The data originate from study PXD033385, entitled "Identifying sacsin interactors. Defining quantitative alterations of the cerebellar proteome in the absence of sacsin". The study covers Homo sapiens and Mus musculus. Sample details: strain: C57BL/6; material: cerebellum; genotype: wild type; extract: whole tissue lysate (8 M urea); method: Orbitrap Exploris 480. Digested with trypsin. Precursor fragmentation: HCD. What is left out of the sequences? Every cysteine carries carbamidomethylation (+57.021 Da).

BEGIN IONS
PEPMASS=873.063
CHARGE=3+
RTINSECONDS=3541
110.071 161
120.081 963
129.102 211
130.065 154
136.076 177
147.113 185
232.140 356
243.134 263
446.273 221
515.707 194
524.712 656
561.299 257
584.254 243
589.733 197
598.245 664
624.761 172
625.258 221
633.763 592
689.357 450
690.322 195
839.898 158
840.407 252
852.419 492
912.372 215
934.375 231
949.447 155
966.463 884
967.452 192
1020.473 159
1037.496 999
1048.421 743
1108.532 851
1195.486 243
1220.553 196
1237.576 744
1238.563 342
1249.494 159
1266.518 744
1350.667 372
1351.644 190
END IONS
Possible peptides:
* QMREMEENFALEAANYQDTIGR at M+1, 90%
Chemical formula: C109H170N32O39S2 | Calculated monoisotopic mass: 2615.1744 Da | Matched intensity: 83% | Backbone bonds with an ion: 13 of 21 | Measured neutral mass: 2616.167 Da (M+1 peak)
Annotated peaks: y2 = 232.140; y4 = 446.273; y5 = 561.299; y6 = 689.357; y7 = 852.419; y8 = 966.463; y9 = 1037.496; y10 = 1108.532; y11 = 1237.576; y12 = 1350.667; b7 = 934.375; b8 = 1048.421; b8^2+ = 524.712; b9 = 1195.486; b9^2+ = 598.245; b10 = 1266.518; b10^2+ = 633.763; y8-17 = 949.447; y9-17 = 1020.473; y11-17 = 1220.553; b8-18^2+ = 515.707; b9-17^2+ = 589.733; b10-17 = 1249.494; b10-18^2+ = 624.761; b10-17^2+ = 625.258; internal LE = 243.134; imm(F) = 120.081; imm(Y) = 136.076